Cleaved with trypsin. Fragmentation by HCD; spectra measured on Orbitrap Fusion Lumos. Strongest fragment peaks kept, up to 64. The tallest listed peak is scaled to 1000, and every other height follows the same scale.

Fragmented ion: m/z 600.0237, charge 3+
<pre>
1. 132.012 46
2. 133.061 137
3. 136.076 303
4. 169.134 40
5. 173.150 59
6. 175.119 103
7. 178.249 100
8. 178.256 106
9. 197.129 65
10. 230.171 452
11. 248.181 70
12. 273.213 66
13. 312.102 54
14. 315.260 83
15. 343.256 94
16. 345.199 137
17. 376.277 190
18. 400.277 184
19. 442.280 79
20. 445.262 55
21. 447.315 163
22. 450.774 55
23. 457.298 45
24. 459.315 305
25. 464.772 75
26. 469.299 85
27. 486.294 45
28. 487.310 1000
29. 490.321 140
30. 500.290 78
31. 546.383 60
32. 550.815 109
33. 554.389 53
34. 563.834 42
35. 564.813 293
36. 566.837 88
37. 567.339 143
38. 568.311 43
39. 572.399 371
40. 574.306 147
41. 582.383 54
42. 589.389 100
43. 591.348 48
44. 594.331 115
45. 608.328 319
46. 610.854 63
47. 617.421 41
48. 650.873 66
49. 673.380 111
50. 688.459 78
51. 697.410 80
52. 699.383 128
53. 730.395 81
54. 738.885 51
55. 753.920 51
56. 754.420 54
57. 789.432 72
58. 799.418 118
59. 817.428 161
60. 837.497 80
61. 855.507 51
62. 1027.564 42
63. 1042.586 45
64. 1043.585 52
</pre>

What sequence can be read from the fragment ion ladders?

The precursor sits at m/z 600.0237 with charge 3+, so the neutral mass is 1797.049 Da.

y series read C-terminus first; origin at water plus a proton (19.018):
y1 376.277: +357.259 = K(+229.16)
y2 490.321: +114.044 = N
y3 589.389: +99.068 = V
y4 688.459: +99.070 = V
The last y ion falls 1109.60 short of MH+, which corresponds to a gap (residues unknown)

Start at 1.007 (a proton) and follow the b series from the N-terminus:
b2 445.262: +444.255 = tentatively N + T, or Q + S, after taking off the terminal +229.16, order unknown
b3 574.306: +129.044 = E
b4 673.380: +99.074 = V
b5 730.395: +57.015 = G
b6 817.428: +87.033 = S

b 817.428 plus y 688.459 differs from the neutral mass plus two protons by 293.18 = tentatively H + R, order unknown

Reading, N- to C-terminus: [444.255 Da]EVGS[293.18 Da]VVNK[TMT6plex] (unresolved stretches are given as masses).

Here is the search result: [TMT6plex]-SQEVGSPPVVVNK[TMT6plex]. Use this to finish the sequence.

444.255 = [TMT6plex]-SQ (calculated 444.254)
293.18 = PPV (calculated 293.174)
Whole peptide: calculated 1797.040 Da, measured 1797.049.

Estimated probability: 99%
Marked peaks:
376.277  y1
490.321  y2
589.389  y3
688.459  y4
445.262  b2
574.306  b3
673.380  b4
730.395  b5
817.428  b6
799.418  b6-H2O
789.432  a6
230.171  tag ion